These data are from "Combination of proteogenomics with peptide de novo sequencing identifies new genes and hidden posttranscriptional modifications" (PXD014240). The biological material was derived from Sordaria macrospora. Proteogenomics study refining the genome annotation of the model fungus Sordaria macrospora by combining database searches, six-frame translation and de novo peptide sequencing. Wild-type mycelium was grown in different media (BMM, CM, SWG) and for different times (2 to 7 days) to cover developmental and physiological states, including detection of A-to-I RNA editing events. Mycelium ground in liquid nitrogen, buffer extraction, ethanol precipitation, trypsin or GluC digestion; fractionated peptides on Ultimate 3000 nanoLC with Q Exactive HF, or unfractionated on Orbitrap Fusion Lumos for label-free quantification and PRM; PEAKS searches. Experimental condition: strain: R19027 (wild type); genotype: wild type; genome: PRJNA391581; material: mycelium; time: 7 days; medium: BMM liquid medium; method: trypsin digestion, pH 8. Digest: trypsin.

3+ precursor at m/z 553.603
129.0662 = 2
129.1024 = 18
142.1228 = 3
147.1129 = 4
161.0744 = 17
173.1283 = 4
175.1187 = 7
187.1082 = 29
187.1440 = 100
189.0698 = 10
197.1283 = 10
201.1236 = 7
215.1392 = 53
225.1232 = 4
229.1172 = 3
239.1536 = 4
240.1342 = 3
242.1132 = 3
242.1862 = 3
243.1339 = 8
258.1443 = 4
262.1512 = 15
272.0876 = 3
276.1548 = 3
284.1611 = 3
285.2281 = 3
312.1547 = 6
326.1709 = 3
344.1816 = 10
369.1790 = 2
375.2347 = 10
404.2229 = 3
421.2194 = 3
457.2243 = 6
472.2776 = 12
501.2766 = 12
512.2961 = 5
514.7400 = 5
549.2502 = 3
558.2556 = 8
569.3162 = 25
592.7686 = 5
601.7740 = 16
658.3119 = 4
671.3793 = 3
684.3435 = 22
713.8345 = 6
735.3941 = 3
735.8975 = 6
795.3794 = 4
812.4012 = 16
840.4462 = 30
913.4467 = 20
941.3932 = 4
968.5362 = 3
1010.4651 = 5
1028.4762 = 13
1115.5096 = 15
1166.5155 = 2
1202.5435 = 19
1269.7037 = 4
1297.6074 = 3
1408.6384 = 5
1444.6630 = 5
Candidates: {"TLELSSDTQDGHISR": "almost certain"}
Modified residues: none; Formula: C67H111N21O28; Calculated monoisotopic mass: 1657.7907 Da; Protein match: t-SNARE coiled-coil homology domain-containing protein (SMACR_02329, A0A8S8ZVR3); Location: 26-40; Organism: Sordaria macrospora; Observed mass: 1657.787 Da
Peak annotations: 173.1283 internal LS-CO; 175.1187 y1; 187.1440 a2; 197.1283 b2-H2O; 201.1236 internal LS; 215.1392 b2; 225.1232 internal LE-H2O; 243.1339 internal LE; 262.1512 y2; 276.1548 y5-H2O²⁺; 326.1709 b3-H2O; 344.1816 b3; 375.2347 y3; 457.2243 y8²⁺; 512.2961 y4; 514.7400 y9²⁺; 549.2502 y10-H2O²⁺; 558.2556 y10²⁺; 569.3162 y5; 592.7686 y11-H2O²⁺; 601.7740 y11²⁺; 658.3119 y12²⁺; 684.3435 y6; 713.8345 y13-H2O²⁺; 795.3794 y7-NH3; 812.4012 y7; 913.4467 y8; 1010.4651 y9-H2O; 1028.4762 y9; 1115.5096 y10; 1202.5435 y11; 1297.6074 y12-H2O; 1444.6630 y13